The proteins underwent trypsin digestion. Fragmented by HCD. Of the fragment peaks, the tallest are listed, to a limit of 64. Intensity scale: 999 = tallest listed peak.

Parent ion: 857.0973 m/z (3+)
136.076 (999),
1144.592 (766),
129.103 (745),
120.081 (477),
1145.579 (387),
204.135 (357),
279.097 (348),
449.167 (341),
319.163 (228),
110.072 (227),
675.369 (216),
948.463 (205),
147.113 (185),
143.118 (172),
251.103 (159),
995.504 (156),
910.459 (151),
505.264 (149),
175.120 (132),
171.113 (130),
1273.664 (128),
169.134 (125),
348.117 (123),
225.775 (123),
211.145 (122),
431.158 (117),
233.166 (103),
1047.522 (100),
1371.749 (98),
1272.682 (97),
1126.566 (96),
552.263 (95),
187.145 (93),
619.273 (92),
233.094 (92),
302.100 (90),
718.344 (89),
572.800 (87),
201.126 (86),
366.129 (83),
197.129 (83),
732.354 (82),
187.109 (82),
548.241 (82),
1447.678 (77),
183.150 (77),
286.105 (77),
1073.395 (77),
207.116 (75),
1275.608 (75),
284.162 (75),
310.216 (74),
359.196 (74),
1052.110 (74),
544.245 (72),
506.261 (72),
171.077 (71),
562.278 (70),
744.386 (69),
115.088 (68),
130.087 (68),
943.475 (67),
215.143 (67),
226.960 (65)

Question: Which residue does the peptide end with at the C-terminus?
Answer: K = lysine.

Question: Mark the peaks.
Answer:
F immonium	120.08
y1-H2O	129.10
y1-NH3	130.09
Y immonium	136.08
int(LG-CO)	143.12
y1	147.11
int(PV-CO)	169.13
int(LG)	171.11
y2-NH3	187.11
int(PV)	197.13
y2	204.14
a2	251.10
b2	279.10
int(DAD)	302.10
y3	319.16
b3-H2O	348.12
int(STLG)	359.20
b3	366.13
b4-H2O	449.17
y5	505.26
y12++	572.80
b6-H2O	619.27
y7	675.37
b7-H2O	732.35
y18++	910.46
y10	948.46
y20++	995.50
y11	1047.52
y12-H2O	1126.57
y12	1144.59
y13	1272.68
y14	1371.75

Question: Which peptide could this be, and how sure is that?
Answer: YDSTLGIFDADVKPVGTDGISVDGK
Confidence: almost certain, 99%

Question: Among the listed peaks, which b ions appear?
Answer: b2 and b3.

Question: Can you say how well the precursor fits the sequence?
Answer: Theoretical m/z = 857.0938, thus error = +4.1 ppm.

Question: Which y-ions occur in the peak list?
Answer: y1, y2, y3, y5, y7, y10, y11, y12, y13, y14, y18 and y20.